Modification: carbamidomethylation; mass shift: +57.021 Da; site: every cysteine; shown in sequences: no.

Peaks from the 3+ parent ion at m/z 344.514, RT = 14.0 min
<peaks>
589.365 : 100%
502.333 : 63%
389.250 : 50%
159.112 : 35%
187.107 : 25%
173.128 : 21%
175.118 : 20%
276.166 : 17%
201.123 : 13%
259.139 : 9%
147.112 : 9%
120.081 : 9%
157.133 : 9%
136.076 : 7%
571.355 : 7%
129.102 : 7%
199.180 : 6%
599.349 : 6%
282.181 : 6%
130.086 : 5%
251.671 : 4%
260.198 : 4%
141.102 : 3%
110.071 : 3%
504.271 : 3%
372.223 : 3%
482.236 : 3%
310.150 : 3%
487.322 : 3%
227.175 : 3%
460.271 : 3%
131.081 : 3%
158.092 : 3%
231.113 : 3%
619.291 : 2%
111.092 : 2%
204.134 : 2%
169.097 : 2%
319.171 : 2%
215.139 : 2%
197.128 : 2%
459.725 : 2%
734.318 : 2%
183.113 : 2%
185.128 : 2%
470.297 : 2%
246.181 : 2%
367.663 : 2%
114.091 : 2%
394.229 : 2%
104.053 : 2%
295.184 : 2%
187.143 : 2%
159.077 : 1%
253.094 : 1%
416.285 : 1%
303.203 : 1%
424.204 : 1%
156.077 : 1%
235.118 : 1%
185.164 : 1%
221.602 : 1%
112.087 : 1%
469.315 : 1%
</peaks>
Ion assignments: 175.118 (y1 +R) | 319.171 (y3 +GS) | 482.236 (y4 +Y) | 619.291 (y5 +H) | 310.150 (y5++) | 734.318 (y6 +D) | 367.663 (y6++) | 424.204 (y7++ +I) | 459.725 (y8++ +A) | 185.128 (b2 +LA) | 158.092 (y1-NH3) | 157.133 (a2) | 110.071 (immonium H) | 112.087 (immonium R-NH3) | 136.076 (immonium Y)
Proposed peptide: LAIDHYGSR [0.90]
Modified residues: none
Intensity explained: 12%
Bonds covered: 7 of 8
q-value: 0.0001
Neutral mass: 1030.520 Da
Order not fixed by the main ion series: G7-S8

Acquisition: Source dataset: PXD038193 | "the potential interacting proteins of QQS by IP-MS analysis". Material from Arabidopsis thaliana was analysed. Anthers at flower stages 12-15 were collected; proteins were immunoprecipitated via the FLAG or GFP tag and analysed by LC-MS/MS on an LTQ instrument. Proteolytic enzyme: trypsin. Measured on LTQ (HCD).